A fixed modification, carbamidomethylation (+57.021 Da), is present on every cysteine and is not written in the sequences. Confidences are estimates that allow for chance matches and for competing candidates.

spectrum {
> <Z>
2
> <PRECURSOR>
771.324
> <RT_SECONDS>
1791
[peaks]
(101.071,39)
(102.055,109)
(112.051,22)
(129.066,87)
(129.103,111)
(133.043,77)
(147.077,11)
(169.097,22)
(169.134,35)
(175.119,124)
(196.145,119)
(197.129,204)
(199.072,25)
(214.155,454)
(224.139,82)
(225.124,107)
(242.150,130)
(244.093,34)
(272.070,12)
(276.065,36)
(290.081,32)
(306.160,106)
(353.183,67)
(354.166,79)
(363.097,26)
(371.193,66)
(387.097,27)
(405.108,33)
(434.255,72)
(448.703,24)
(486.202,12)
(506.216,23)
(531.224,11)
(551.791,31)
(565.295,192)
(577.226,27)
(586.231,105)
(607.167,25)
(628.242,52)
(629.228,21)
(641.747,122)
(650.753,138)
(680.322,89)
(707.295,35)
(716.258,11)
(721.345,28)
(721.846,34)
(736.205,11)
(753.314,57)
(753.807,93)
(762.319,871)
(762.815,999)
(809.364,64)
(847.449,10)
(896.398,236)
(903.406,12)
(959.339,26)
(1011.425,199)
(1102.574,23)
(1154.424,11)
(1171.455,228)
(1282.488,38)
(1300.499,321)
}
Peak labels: 175.119 (y_1+ +R) | 306.160 (y_2+ +M) | 434.255 (y_3+ +K) | 565.295 (y_4+ +M) | 680.322 (y_5+ +D) | 809.364 (y_6+ +E) | 896.398 (y_7+ +S) | 448.703 (y_7++) | 1011.425 (y_8+ +D) | 506.216 (y_8++) | 1171.455 (y_9+ +C) | 586.231 (y_9++) | 1300.499 (y_10+ +E) | 650.753 (y_10++) | 707.295 (y_11++ +I) | 242.150 (b_2+ +QI) | 371.193 (b_3+ +E) | 531.224 (b_4+ +C) | 1154.424 (y_9-NH3+) | 577.226 (y_9-H2O++) | 1282.488 (y_10-H2O+) | 641.747 (y_10-H2O++) | 224.139 (b_2-H2O+) | 225.124 (b_2-NH3+) | 353.183 (b_3-H2O+) | 354.166 (b_3-NH3+) | 628.242 (b_5-H2O+) | 629.228 (b_5-NH3+) | 716.258 (b_6-NH3+) | 959.339 (b_8-H2O+) | 101.071 (a_1+) | 214.155 (a_2+) | 762.319 (p-H2O++) | 762.815 (p-NH3++) | 272.070 (internal-EC-H2O) | 276.065 (internal-CD) | 290.081 (internal-EC) | 363.097 (internal-CDS) | 387.097 (internal-ECD-H2O) | 405.108 (internal-ECD) | 102.055 (imm(E)) | 133.043 (imm(C(cam)))
Assignment: QIECDSEDMKMR (high, 99%)
Modifications: only the fixed ones
Elemental formula: C59H100N18O24S3
Bond coverage: 11 of 11
Taxon: Homo sapiens
Observed mass: 1540.633 Da

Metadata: Sample source (organism): Homo sapiens. Conditions of this sample: strain: K562; material: nuclear fraction; extract: total protein; method: nanoLC-MS/MS Q Exactive Plus, data-dependent. The protein sample was treated with trypsin for digestion. The experiment used HCD for fragmentation.